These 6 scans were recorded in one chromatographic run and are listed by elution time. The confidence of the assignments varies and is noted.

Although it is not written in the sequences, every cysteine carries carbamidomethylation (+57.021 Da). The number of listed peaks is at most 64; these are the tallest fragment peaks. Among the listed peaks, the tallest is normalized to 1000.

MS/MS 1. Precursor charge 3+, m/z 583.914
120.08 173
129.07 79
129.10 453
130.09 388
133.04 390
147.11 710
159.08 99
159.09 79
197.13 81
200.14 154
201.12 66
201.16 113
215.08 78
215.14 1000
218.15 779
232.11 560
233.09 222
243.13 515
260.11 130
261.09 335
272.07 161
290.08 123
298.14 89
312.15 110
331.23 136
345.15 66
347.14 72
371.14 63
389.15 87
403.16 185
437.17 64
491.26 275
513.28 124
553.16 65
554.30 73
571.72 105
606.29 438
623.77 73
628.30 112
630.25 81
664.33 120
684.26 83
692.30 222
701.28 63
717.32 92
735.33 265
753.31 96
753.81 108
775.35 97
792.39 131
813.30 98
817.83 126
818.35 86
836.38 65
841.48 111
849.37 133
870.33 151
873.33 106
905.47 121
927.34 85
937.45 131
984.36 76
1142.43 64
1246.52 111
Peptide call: not identified
Precursor neutral mass: 1748.720 Da

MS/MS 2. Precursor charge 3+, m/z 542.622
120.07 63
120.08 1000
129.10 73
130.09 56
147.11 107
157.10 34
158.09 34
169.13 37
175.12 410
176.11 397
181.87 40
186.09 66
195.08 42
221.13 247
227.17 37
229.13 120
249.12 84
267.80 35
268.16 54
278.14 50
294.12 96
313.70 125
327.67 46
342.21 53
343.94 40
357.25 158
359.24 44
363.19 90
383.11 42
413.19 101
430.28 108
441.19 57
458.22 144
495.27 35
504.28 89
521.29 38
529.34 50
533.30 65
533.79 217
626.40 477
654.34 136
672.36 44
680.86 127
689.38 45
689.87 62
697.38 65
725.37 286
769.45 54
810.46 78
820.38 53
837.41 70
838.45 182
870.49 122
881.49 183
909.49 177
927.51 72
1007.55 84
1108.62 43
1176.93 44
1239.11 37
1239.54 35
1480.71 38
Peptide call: no reliable match
Precursor neutral mass: 1624.844 Da

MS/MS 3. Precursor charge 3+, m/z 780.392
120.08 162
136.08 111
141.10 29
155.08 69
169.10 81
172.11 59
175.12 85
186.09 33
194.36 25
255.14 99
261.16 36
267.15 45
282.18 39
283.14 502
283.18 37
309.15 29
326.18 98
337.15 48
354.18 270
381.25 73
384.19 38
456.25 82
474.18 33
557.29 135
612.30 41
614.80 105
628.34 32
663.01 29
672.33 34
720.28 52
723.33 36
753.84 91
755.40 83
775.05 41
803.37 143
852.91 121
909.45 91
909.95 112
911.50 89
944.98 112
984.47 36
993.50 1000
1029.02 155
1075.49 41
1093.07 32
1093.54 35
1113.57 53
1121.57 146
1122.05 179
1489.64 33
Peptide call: unidentified
Precursor neutral mass: 2338.154 Da

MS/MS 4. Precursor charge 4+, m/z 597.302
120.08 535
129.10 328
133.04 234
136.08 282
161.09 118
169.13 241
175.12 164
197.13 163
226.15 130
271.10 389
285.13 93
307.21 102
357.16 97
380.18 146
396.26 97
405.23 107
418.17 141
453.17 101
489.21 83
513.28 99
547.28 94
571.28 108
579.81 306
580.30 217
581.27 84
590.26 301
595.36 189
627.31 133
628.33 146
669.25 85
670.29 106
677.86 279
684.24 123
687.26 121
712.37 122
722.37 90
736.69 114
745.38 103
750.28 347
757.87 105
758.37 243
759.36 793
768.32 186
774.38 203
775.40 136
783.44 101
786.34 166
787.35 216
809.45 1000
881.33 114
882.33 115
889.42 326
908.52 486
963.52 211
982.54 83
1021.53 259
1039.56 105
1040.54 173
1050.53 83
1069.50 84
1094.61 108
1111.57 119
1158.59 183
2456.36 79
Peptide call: unassigned
Precursor neutral mass: 2385.179 Da

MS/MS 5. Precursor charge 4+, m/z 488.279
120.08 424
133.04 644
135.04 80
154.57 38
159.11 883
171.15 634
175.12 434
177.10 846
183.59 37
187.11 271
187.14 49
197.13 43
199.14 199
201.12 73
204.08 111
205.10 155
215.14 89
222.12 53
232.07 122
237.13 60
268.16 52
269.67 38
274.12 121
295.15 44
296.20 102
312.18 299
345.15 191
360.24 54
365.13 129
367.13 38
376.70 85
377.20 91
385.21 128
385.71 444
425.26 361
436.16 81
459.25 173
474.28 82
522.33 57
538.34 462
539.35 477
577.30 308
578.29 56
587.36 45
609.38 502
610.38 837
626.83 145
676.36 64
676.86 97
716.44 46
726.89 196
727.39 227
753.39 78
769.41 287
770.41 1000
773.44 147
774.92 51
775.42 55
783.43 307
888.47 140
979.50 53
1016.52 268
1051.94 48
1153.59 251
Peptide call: no confident match
Precursor neutral mass: 1949.087 Da

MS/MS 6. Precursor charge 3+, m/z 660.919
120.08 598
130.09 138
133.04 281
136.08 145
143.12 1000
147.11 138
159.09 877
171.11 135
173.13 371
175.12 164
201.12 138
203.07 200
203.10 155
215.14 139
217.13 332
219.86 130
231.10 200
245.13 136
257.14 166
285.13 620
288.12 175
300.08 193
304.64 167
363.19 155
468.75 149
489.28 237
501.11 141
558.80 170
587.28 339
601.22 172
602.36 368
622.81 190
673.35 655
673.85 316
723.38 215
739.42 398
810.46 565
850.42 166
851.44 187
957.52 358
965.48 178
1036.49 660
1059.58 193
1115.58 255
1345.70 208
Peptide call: no peptide assigned
Precursor neutral mass: 1979.735 Da

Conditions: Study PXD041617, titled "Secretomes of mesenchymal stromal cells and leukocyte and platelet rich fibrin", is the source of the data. The sample derives from Homo sapiens. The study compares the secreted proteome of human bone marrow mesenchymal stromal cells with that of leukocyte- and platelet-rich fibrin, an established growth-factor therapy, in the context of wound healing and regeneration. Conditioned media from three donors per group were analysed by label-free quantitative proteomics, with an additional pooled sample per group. Recorded for this sample: material: L-PRF conditioned medium; extract: conditioned medium, 3 kDa ultrafiltration. Proteins were digested with trypsin. Fragment spectra were generated by HCD and measured on LTQ Orbitrap Elite.